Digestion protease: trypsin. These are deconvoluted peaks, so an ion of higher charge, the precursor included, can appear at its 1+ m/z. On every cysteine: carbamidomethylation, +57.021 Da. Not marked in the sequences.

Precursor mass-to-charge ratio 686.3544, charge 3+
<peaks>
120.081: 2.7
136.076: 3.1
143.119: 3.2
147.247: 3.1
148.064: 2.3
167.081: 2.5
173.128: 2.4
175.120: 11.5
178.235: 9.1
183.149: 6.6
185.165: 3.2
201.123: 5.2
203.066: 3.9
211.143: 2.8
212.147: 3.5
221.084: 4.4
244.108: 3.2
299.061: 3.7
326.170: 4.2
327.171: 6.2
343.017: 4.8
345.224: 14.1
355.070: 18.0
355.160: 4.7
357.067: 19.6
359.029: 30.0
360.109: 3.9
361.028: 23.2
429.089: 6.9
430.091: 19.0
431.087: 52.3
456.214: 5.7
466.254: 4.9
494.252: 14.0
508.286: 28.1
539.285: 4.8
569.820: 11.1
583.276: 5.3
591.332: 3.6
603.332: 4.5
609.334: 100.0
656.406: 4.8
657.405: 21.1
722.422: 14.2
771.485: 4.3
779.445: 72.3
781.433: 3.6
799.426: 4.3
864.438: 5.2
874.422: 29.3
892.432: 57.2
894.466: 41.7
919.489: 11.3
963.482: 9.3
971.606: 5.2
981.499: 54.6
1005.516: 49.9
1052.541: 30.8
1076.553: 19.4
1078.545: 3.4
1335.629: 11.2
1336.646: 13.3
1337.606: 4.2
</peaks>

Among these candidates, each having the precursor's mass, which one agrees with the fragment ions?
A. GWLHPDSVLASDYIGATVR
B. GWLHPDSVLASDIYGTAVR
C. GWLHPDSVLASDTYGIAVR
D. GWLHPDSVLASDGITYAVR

Answer: D
Matching b and y ions: 10 for A, 11 for B, 11 for C and 15 for D.

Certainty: very high, 99%
Fragment ions: imm(Y) 136.076, y1 175.120, int. DS 203.066, b2 244.108, y3 345.224, a4 466.254, b4 494.252, y4 508.286, y5-H2O 591.332, y5 609.334, y6 722.422, y7 779.445, a8 864.438, b8-H2O 874.422, b8 892.432, y8 894.466, y9-H2O 963.482, y9 981.499, b9 1005.516, y10 1052.541, b10 1076.553, b13 1335.629